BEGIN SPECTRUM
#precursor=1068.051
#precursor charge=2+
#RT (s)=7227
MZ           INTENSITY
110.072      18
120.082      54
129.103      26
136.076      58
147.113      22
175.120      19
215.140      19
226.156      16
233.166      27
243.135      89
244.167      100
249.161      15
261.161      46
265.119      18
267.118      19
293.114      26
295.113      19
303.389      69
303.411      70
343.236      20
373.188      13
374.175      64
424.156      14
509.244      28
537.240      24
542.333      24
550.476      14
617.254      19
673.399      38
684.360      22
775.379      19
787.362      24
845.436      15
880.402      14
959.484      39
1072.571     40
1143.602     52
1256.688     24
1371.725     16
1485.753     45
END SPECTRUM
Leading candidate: LEMYINDLAINSTDGAAVPK
P(correct): 90%
Molecular formula: C93H151N23O32S
Share of listed intensity explained: 60%
Backbone bonds with an ion: 14 of 19
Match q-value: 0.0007
Precursor neutral mass: 2134.087 Da
Order not shown by the fragments: L1-E2, S12-D14, G15-A17
Peak annotations: 147.113 (y1 +K), 244.167 (y2 +P), 343.236 (y3 +V), 542.333 (y6 +GAA), 845.436 (y9 +STD), 959.484 (y10 +N), 1072.571 (y11 +I), 1143.602 (y12 +A), 1256.688 (y13 +L), 1371.725 (y14 +D), 1485.753 (y15 +N), 243.135 (b2 +LE), 374.175 (b3 +M), 537.240 (b4 +Y), 129.103 (y1-H2O), 226.156 (y2-H2O), 215.140 (a2), 509.244 (a4), 267.118 (internal MY-CO), 295.113 (internal MY), 424.156 (internal EMY), 136.076 (imm Y)

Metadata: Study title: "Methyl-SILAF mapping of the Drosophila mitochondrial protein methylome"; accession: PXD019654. Origin (species): Drosophila melanogaster. The digesting enzyme was trypsin. Acquired with HCD fragmentation.